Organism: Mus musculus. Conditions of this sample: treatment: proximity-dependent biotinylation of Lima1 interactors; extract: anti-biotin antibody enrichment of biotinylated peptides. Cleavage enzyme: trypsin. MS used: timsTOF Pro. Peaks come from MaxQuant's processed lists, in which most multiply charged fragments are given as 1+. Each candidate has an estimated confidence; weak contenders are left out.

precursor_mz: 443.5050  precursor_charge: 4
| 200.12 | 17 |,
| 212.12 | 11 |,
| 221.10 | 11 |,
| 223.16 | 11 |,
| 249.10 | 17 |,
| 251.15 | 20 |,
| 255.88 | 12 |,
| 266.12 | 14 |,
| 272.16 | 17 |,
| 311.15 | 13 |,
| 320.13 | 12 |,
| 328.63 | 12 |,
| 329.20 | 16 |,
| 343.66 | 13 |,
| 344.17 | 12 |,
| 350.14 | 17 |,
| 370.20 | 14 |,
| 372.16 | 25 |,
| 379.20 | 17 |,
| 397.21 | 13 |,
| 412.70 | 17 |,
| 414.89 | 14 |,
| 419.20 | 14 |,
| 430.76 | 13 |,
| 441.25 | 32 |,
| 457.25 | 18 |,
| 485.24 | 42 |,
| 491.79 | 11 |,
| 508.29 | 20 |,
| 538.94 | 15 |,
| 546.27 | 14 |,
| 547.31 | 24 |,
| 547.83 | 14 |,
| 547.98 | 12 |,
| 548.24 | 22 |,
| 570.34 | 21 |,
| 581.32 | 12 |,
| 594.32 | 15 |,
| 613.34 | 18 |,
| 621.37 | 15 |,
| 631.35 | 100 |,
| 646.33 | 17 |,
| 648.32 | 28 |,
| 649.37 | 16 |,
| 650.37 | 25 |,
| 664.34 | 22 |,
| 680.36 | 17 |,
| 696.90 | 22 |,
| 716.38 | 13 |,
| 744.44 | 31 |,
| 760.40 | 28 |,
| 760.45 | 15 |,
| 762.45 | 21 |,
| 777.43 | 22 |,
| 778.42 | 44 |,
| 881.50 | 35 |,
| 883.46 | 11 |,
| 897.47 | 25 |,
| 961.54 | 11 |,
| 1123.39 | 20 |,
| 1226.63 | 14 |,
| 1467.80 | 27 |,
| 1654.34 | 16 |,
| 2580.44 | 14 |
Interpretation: LQHLGEVIHIFSHIK (prob. 0.90)
Modifications: none; Molecular formula: C83H131N23O20; Error: -1.8 ppm; Intensity explained: 26%; Bond coverage: 5 of 14; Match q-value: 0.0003; Protein match: Adenine DNA glycosylase (Mutyh, Q99P21); Position in protein: 405-419; Species: Mus musculus; Neutral mass: 1769.991 Da
Peak assignments: {"int FSH": 372.16, "b3": 379.20, "y7++": 441.25, "y5-H2O": 613.34, "y5": 631.35, "y12++": 696.90, "y6": 744.44, "b7-NH3": 760.40, "b7": 777.43, "y7": 881.50}